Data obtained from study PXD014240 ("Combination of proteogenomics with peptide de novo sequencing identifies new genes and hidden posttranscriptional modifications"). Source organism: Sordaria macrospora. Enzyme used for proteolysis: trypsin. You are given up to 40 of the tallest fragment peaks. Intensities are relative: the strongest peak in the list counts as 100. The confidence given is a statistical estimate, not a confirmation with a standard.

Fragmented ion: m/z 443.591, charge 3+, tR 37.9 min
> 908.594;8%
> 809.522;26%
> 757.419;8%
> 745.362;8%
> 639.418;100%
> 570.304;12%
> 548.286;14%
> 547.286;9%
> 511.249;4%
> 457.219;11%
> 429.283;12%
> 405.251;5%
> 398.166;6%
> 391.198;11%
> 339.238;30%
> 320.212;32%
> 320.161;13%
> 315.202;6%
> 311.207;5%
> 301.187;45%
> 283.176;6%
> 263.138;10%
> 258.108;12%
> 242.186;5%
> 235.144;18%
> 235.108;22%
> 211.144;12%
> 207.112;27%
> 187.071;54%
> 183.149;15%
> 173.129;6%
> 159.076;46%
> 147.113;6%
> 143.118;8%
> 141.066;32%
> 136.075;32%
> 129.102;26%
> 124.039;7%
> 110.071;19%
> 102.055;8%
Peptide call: GEAYVGIPLKPGK
Est. probability: 99%
Other possibilities: none in contention
Modifications: none | Chemical formula: C62H101N15O17 | Backbone bonds with an ion: 8 of 12 | Protein match: Alpha-methylacyl-CoA racemase (SMACR_04486, A0A8S8ZUR6) | Location: 357-369 | Species: Sordaria macrospora
Matched peaks: 102.055 immonium E; 129.102 y1-H2O; 136.075 immonium Y; 147.113 y1; 159.076 a2; 183.149 internal-IP-CO; 187.071 b2; 207.112 internal-AY-CO; 211.144 internal-IP; 235.108 internal-AY; 235.144 internal-YV-CO; 242.186 internal-LK; 258.108 b3; 263.138 internal-YV; 283.176 y3-H2O; 301.187 y3; 320.161 internal-YVG; 320.212 y6 2+; 339.238 internal-PLK; 391.198 internal-AYVG; 429.283 y4; 639.418 y6; 809.522 y8; 908.594 y9
Likely interfering peptide: HGYVIPITAAER [z=3] - 457.219 b4; 547.286 y5; 570.304 b5; 757.419 y7